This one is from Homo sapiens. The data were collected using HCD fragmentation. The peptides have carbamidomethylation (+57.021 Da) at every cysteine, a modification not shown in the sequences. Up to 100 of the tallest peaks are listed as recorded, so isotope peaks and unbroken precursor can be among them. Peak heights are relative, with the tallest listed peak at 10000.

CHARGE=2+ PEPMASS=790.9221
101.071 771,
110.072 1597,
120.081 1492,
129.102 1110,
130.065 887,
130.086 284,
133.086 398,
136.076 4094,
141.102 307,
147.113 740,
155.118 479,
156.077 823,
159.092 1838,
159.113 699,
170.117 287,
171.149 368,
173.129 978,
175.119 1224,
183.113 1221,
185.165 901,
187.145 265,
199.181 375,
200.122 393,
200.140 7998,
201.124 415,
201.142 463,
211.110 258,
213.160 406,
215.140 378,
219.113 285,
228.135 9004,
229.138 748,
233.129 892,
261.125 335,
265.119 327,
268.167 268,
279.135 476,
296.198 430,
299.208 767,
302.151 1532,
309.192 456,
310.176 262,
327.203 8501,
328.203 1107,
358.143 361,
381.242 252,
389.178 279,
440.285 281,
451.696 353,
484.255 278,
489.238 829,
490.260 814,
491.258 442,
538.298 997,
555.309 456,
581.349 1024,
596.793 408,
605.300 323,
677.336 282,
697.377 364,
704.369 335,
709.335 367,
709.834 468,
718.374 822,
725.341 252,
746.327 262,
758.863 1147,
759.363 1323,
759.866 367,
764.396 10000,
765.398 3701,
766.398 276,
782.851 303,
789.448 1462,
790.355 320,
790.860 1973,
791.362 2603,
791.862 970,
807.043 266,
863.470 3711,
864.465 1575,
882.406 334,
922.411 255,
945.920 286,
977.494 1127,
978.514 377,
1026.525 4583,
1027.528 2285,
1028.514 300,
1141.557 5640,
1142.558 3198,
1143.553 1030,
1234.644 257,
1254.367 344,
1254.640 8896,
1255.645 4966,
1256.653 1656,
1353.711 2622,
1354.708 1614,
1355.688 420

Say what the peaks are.
175.119 is y1+ +R; 538.298 is y4+ +TVY; 764.396 is y6+ +PE; 863.470 is y7+ +V; 1026.525 is y8+ +Y; 1141.557 is y9+ +D; 1254.640 is y10+ +L; 1353.711 is y11+ +V; 228.135 is b2+ +NL; 327.203 is b3+ +V; 440.285 is b4+ +L; 555.309 is b5+ +D; 718.374 is b6+ +Y; 211.110 is b2-NH3+; 309.192 is b3-H2O+; 310.176 is b3-NH3+; 200.140 is a2+; 299.208 is a3+; 173.129 is internal TV-CO; 183.113 is internal TV-H2O; 185.165 is internal LV-CO; 201.124 is internal TV; 213.160 is internal LV; 489.238 is internal YVPE; 136.076 is Imm-Y; 201.142 is a2+ M+1; 229.138 is b2+ M+1; 328.203 is b3+ M+1; 765.398 is y6+ M+1; 766.398 is y6+ M+2; 1027.528 is y8+ M+1; 1142.558 is y9+ M+1; 1143.553 is y9+ M+2; 1255.645 is y10+ M+1; 1256.653 is y10+ M+2; 1354.708 is y11+ M+1

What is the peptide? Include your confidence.
NLVLDYVPETVYR
ID confidence: almost certain, 99%

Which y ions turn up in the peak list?
y1, y4, y6, y7, y8, y9, y10 and y11.